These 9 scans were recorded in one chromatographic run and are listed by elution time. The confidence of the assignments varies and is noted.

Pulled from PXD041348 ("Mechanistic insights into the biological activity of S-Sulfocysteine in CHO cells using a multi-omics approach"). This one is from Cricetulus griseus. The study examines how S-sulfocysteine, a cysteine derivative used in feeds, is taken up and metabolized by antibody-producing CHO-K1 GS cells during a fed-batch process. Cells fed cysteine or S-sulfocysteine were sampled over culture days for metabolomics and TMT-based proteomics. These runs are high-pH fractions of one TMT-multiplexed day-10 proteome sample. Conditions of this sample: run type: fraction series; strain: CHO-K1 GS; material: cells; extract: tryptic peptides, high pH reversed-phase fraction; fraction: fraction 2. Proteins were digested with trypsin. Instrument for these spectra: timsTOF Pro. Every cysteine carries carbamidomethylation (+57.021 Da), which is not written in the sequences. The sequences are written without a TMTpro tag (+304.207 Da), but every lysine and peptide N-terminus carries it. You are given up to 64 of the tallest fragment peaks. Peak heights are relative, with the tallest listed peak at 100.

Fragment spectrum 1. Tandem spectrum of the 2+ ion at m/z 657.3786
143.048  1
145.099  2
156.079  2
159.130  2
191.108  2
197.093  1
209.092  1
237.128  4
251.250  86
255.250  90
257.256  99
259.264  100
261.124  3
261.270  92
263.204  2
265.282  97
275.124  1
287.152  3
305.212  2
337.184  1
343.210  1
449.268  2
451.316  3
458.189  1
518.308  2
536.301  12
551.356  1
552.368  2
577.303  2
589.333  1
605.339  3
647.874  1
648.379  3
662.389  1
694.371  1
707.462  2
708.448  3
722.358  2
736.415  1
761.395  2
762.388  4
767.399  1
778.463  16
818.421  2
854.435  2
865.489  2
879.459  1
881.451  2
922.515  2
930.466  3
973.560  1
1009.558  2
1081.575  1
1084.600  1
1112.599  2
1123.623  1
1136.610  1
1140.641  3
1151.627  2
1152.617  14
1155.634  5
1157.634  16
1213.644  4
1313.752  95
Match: SGSPETK
Conf.: 0.90
Other candidates: none found
Mods: only the fixed ones; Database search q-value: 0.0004; Neutral mass: 1312.743 Da
Peaks accounted for: y1 = 451.316, y2 = 552.368, y4 = 778.463, y5 = 865.489, y6 = 922.515, b2 = 449.268, b3 = 536.301, b5 = 762.388, parent-H2O(2+) = 648.379, parent = 1313.752, tag ion = 305.212

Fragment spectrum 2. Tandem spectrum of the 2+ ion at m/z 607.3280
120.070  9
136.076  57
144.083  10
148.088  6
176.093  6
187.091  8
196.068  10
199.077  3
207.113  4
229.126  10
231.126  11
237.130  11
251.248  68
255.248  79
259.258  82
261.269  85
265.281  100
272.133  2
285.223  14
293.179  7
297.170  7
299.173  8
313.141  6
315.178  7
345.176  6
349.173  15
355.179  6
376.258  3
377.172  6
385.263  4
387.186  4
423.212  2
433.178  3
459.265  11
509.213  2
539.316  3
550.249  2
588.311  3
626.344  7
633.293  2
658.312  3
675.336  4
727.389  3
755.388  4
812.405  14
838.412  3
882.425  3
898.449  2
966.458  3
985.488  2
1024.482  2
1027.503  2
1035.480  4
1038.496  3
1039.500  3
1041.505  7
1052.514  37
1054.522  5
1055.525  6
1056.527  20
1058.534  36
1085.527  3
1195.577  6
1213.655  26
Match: AYSEGINR
Conf.: 0.90
Other candidates: none found
Mods: only the fixed ones; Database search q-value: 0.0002; Neutral mass: 1212.641 Da
Peaks accounted for: y4 = 459.265, y5 = 588.311, y6 = 675.336, y7 = 838.412, b1 = 376.258, b2 = 539.316, b3 = 626.344, b4 = 755.388, b5 = 812.405, y2-NH3 = 272.133, y6-NH3 = 658.312, a4 = 727.389, parent = 1213.655, Y immonium = 136.076

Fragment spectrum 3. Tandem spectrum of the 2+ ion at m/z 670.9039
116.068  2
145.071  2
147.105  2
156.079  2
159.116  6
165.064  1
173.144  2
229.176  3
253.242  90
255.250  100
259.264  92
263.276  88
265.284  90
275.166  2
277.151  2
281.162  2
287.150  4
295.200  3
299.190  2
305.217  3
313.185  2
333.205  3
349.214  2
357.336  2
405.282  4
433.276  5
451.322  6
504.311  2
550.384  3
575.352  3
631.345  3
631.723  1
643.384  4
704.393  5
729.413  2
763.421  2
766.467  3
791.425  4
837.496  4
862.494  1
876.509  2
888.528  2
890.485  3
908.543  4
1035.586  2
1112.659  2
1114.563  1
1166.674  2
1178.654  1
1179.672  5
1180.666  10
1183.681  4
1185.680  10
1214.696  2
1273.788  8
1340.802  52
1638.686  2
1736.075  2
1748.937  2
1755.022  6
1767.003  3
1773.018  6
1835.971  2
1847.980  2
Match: QAAESVK
Conf.: 0.90
Other candidates: none found
Mods: only the fixed ones; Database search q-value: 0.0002; Neutral mass: 1339.793 Da
Peaks accounted for: y1 = 451.322, y2 = 550.384, y4 = 766.467, y5 = 837.496, y6 = 908.543, b1 = 433.276, b2 = 504.311, b3 = 575.352, b4 = 704.393, b5 = 791.425, b6 = 890.485, a1 = 405.282, a6 = 862.494, parent = 1340.802, tag ion = 305.217

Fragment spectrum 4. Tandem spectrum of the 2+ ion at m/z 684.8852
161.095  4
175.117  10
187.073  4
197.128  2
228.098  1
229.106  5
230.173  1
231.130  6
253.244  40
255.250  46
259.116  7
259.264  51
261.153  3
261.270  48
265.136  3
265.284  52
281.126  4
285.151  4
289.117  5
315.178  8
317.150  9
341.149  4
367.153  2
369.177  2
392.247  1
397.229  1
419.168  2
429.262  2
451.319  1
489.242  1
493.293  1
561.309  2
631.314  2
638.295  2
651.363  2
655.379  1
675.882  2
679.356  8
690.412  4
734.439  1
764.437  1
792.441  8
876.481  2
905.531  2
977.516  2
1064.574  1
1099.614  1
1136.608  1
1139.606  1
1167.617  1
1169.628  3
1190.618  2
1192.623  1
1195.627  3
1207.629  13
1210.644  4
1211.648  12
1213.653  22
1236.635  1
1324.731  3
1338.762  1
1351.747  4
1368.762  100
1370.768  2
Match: STGELLTTSR
Conf.: 0.90
Other candidates: none found
Mods: only the fixed ones; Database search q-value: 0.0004; Protein: Evolutionarily conserved signaling intermediate in Toll pathway, mitochondrial (Ecsit, A0A9J7GY04); Location: 432-441; Neutral mass: 1367.756 Da
Peaks accounted for: y1 = 175.117, y6 = 690.412, y8 = 876.481, y9 = 977.516, b1 = 392.247, b2 = 493.293, b4 = 679.356, b5 = 792.441, b6 = 905.531, a4 = 651.363, parent-H2O(2+) = 675.882, parent = 1368.762

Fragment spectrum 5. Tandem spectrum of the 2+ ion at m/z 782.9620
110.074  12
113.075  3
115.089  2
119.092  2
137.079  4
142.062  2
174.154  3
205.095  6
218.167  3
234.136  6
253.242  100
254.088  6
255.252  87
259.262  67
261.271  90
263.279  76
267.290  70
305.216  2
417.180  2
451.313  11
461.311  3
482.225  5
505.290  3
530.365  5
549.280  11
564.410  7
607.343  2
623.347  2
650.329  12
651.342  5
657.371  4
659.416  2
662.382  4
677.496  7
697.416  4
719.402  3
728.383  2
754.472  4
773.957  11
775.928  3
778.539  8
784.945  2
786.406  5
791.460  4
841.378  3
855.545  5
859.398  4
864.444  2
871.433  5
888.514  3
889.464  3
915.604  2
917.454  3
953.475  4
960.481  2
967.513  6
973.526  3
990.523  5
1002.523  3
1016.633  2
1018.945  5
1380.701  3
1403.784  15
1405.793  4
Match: EDTHTLLK
Conf.: 0.90
Other candidates: none found
Mods: only the fixed ones; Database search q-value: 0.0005; Neutral mass: 1563.909 Da
Peaks accounted for: y1 = 451.313, y2 = 564.410, y3 = 677.496, y4 = 778.539, y5 = 915.604, y6 = 1016.633, b2 = 549.280, b3 = 650.329, parent-H2O(2+) = 773.957, H immonium = 110.074, tag ion = 305.216

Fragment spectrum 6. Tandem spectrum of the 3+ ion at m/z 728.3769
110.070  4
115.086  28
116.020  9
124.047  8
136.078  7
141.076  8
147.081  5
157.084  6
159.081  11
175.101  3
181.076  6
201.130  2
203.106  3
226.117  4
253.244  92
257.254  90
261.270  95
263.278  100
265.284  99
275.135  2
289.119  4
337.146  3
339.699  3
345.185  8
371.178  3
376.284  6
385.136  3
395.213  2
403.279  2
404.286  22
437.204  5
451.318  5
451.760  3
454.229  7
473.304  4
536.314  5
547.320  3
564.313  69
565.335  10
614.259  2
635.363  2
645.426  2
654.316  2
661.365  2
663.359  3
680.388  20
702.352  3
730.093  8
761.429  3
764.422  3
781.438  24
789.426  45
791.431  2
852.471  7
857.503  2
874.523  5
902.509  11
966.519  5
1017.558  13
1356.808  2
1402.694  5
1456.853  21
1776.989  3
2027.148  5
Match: VCPQIDAENATDNK
Conf.: 0.99
Other candidates: none found
Mods: only the fixed ones; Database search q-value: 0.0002; Neutral mass: 2182.109 Da
Peaks accounted for: y1 = 451.318, y3 = 680.388, y4 = 781.438, y5 = 852.471, y6 = 966.519, b1 = 404.286, b2 = 564.313, b3 = 661.365, b4 = 789.426, b5 = 902.509, b10 = 1402.694, y3-NH3 = 663.359, a1 = 376.284, a2 = 536.314, a4 = 761.429, PQID internal = 454.229

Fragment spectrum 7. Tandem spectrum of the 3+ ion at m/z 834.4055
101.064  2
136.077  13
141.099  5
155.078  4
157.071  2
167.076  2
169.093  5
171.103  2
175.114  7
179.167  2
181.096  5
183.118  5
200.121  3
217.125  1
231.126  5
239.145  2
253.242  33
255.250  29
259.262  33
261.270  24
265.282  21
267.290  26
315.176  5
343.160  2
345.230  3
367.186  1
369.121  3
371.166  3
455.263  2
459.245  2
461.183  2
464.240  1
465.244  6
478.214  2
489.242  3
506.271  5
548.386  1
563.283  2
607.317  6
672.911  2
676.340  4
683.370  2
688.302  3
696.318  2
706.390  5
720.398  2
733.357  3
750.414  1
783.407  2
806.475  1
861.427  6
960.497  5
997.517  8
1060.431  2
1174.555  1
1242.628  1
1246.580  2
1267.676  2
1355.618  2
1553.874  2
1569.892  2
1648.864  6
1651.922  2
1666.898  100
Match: CPNGQVDSNDIYQVTPAYR
Conf.: 0.90
Other candidates: none found
Mods: only the fixed ones; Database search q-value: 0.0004; Protein: Tubulointerstitial nephritis antigen-like (Tinagl1, G3H1W4); Location: 326-344; Neutral mass: 2500.195 Da
Peaks accounted for: y4 = 506.271, y5 = 607.317, y6 = 706.390, y8 = 997.517, b1 = 465.244, b3 = 676.340, b4 = 733.357, b5 = 861.427, b6 = 960.497, y4-NH3 = 489.242, Y immonium = 136.077

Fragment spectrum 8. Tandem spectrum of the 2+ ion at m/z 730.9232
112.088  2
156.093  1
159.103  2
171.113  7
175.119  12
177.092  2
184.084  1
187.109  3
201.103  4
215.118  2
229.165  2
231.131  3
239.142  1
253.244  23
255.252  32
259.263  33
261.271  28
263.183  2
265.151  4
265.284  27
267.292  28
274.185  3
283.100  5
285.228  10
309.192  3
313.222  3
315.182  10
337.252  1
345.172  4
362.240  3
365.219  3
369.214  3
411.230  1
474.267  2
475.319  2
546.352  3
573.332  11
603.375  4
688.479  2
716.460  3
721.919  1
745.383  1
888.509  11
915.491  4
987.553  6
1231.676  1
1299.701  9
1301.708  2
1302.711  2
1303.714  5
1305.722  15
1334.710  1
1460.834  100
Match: GLAGLGDVAEVR
Conf.: 0.90
Other candidates: none found
Mods: only the fixed ones; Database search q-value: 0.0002; Neutral mass: 1459.832 Da
Peaks accounted for: y1 = 175.119, y2 = 274.185, y4 = 474.267, y5 = 573.332, y7 = 745.383, y9 = 915.491, b1 = 362.240, b2 = 475.319, b3 = 546.352, b4 = 603.375, b5 = 716.460, b7 = 888.509, parent-H2O(2+) = 721.919, parent = 1460.834, R-NH3 immonium = 112.088

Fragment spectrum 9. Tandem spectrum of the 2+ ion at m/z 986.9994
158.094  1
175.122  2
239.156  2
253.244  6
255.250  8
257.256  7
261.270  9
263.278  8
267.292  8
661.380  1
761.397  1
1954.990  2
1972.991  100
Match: LQDSFSTEPNLDFR
Conf.: 0.60
Other candidates: anything else (0.40)
Neutral mass: 1971.984 Da
Peaks accounted for: y1 = 175.122, y6 = 761.397, b3 = 661.380, y1-NH3 = 158.094, parent = 1972.991